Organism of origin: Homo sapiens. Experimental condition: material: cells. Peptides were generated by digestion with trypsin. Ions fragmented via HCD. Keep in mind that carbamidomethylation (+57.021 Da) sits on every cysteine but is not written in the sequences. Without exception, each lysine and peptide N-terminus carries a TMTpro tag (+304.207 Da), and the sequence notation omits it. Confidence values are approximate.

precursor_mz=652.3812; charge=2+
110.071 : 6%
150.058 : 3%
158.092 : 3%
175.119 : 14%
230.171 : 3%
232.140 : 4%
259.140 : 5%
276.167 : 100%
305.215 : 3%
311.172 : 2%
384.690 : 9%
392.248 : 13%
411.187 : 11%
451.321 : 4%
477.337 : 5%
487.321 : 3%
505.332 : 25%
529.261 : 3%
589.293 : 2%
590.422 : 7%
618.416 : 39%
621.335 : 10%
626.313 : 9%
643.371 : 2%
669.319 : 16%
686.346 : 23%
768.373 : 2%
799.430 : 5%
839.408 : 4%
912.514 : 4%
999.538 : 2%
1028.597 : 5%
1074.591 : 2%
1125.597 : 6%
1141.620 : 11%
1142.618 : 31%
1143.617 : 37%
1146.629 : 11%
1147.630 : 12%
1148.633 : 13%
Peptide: SLLPPTDTR
Chance of being right: 99%
Runners-up: -
PTMs: only the fixed ones
Molecular formula: C51[13C]7H99N13[15N]2O18
Monoisotopic mass: 1302.7468 Da
Explained intensity: 61%
Protein: Oxysterol-binding protein-related protein 3 (OSBPL3, Q9H4L5)
Position in protein: 801-809
Taxon: Homo sapiens
Neutral mass: 1302.748 Da
Identified fragments: 276.167 y2, 618.416 b3, 505.332 b2, 686.346 y6, 669.319 y6-NH3, 175.119 y1, 392.248 b1, 411.187 int. PPTD, 590.422 a3, 799.430 y7, 259.140 y2-NH3, 477.337 a2, 1028.597 b7, 912.514 y8, 158.092 y1-NH3, 305.215 cleaved tag, 487.321 b2-H2O, 589.293 y5, 643.371 precursor-H2O^2